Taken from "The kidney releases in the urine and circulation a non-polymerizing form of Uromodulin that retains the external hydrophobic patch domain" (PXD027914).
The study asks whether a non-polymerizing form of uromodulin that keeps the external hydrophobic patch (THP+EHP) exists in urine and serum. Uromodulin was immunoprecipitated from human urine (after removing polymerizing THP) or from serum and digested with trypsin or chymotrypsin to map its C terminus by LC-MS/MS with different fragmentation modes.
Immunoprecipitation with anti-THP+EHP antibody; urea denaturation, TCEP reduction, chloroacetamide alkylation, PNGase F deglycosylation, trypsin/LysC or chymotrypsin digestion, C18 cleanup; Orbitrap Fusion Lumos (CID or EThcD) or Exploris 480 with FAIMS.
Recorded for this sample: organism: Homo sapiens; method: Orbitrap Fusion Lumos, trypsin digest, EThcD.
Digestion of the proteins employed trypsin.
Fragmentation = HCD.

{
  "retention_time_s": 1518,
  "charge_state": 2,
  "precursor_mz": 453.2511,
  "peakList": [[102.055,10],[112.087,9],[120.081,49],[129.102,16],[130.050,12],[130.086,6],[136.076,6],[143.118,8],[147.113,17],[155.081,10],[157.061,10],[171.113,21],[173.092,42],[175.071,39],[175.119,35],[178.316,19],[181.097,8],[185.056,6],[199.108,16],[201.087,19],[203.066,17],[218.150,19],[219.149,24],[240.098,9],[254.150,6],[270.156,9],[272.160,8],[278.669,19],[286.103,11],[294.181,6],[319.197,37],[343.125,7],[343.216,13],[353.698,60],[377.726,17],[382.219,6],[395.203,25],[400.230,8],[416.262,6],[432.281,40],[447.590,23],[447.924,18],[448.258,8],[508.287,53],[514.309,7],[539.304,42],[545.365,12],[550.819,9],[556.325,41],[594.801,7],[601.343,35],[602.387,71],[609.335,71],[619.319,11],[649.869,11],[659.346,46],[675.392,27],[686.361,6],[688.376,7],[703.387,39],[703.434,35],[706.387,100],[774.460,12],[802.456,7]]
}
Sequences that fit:
1. DSTGIITAK | 99%
Molecular formula: C38H68N10O15 | Monoisotopic mass: 904.4866 Da | Precursor error: +1.2 ppm | Share of listed intensity explained: 26% | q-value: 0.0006
Fragment matches:
129.102,y(1)-18
130.086,y(1)-17
147.113,y(1)
175.071,a(2)
185.056,b(2)-18
203.066,b(2)
218.150,y(2)
254.150,TGI-18 internal
272.160,TGI internal
286.103,b(3)-18
319.197,y(3)
343.125,b(4)-18
343.216,y(7)-18^2
432.281,y(4)
545.365,y(5)
602.387,y(6)
703.434,y(7)